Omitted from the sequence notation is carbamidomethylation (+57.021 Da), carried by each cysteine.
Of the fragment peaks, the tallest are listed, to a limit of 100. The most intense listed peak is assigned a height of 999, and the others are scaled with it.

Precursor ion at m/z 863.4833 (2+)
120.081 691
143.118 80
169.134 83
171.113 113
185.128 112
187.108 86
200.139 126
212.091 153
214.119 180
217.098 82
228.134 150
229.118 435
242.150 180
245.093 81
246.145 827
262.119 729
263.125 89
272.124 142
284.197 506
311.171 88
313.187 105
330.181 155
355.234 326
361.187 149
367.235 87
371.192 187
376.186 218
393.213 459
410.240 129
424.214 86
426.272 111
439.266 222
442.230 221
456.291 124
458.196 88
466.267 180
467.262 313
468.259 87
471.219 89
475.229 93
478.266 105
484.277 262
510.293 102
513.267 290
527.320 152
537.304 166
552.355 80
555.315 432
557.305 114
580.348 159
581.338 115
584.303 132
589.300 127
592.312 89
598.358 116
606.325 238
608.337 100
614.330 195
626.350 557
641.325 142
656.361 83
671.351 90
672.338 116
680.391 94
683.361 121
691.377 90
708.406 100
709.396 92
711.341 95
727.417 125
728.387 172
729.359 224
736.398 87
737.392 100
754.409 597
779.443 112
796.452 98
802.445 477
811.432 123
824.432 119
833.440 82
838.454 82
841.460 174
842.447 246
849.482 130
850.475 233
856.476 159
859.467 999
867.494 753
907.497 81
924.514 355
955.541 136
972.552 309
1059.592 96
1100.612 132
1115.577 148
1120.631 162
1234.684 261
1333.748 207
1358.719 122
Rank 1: GLIAEAAQLGPVGGVFNL
Estimated probability: 99%
Modifications: none; Monoisotopic mass: 1724.9461 Da; Precursor error: +3.4 ppm; Intensity explained: 66%; Protein: Fatty acid synthase (FASN, P49327); Protein's organism: Homo sapiens; Order not shown by the fragments: G1-L2, P11-V12, N17-L18
Annotated peaks: 120.081 -> imm(F), 143.118 -> a2, 171.113 -> b2, 185.128 -> internal-IA, 214.119 -> internal-VGG, 228.134 -> y2-18, 229.118 -> y2-17, 242.150 -> internal-QL, 246.145 -> y2, 262.119 -> internal-FN, 272.124 -> internal-AEA, 284.197 -> b3, 311.171 -> internal-GPVG, 313.187 -> internal-AQL, 355.234 -> b4, 361.187 -> internal-VFN, 367.235 -> internal-LGPV, 376.186 -> y3-17, 393.213 -> y3, 410.240 -> internal-PVGGV, 466.267 -> b5-18, 484.277 -> b5, 527.320 -> a6, 537.304 -> b6-18, 555.315 -> b6, 557.305 -> internal-PVGGVF, 589.300 -> y6-17, 598.358 -> a7, 606.325 -> y6, 608.337 -> b7-18, 626.350 -> b7, 736.398 -> b8-18, 754.409 -> b8, 802.445 -> y8, 842.447 -> y9-17, 849.482 -> b9-18, 850.475 -> b9-17, 859.467 -> y9, 867.494 -> b9, 907.497 -> b10-17, 924.514 -> b10, 972.552 -> y10, 1100.612 -> y11, 1120.631 -> b12, 1234.684 -> b14, 1333.748 -> b15

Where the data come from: Species: Homo sapiens. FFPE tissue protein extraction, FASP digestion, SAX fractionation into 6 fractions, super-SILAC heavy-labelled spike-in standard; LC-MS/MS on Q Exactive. Conditions of this sample: material: prostate tissue, FFPE radical prostatectomy; extract: whole cell protein extract, FASP digest; method: super-SILAC spike-in, SAX fractionation, Q Exactive. Peptide fragmentation: HCD.